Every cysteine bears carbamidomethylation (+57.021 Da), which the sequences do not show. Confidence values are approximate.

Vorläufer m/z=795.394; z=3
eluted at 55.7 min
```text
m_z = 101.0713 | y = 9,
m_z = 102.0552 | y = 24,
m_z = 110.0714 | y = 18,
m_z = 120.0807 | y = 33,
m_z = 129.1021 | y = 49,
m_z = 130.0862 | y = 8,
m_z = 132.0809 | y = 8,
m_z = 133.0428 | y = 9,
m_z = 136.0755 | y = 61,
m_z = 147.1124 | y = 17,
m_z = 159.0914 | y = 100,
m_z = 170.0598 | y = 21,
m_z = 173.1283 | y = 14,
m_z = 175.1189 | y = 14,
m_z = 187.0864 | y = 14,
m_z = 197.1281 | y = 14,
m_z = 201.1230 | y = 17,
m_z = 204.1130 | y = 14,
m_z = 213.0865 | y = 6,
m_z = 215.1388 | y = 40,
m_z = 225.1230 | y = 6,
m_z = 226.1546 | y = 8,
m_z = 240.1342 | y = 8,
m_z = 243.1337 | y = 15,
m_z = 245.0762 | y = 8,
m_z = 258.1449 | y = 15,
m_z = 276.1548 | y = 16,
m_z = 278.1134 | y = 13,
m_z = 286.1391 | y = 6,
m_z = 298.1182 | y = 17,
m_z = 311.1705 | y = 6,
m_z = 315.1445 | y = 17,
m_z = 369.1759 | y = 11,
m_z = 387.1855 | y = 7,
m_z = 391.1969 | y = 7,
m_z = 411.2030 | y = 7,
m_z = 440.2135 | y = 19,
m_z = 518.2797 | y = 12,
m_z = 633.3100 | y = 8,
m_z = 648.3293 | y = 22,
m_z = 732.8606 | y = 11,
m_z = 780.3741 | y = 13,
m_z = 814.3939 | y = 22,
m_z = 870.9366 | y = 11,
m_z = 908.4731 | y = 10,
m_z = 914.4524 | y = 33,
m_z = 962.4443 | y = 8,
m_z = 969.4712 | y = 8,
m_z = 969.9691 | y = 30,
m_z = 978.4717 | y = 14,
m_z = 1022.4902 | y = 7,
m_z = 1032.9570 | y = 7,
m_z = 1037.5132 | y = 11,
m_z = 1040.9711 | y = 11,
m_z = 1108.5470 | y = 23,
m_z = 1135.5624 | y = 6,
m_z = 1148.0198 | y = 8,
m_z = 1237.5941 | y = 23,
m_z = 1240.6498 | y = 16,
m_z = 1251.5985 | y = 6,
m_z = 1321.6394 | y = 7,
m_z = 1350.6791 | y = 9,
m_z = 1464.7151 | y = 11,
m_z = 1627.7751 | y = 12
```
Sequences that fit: {"ELWQSIYNLEAEKFDLQ(+0.98)EK": "high, 98%"}
Mods: deamidation on Q17 | Calculated mass: 2383.1584 Da | Intensity explained: 71% | Source protein: Troponin T, cardiac muscle (TNNT2, P45379) | Protein positions: 245-263 | Species: Homo sapiens | Neutral mass: 2383.160 Da | Residues the ladder does not order: E1-L2, L16-Q17
Annotation: 159.0914 imm W; 136.0755 imm Y; 129.1021 y1-H2O; 215.1388 a2; 914.4524 y15 2+; 120.0807 imm F; 969.9691 y16-NH3 2+; 102.0552 a1; 1108.5470 y9; 1237.5941 y10; 814.3939 y13 2+; 315.1445 int. WQ; 201.1230 int. SI; 147.1124 y1; 276.1548 y2; 243.1337 b2; 258.1449 y2-H2O; 173.1283 int. SI-CO; 978.4717 y16 2+; 278.1134 int. YN; 780.3741 y6; 518.2797 y4; 1627.7751 y13; 1464.7151 y12; 870.9366 y14 2+; 732.8606 y12 2+; 1037.5132 y8; 908.4731 y7; 1350.6791 y11; 101.0713 imm Q; 969.4712 y16-H2O 2+; 633.3100 y5; 130.0862 y1-NH3; 387.1855 y3-H2O; 391.1969 int. IYN; 411.2030 b3-H2O; 225.1230 b2-H2O

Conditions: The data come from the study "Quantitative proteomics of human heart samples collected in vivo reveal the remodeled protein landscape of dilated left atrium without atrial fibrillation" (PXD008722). The sample under study is from Homo sapiens. Recorded for this sample: material: right atrium biopsy; clinical group: mitral valve regurgitation; fraction: 4. The proteins underwent trypsin digestion. Measured on Q Exactive (HCD).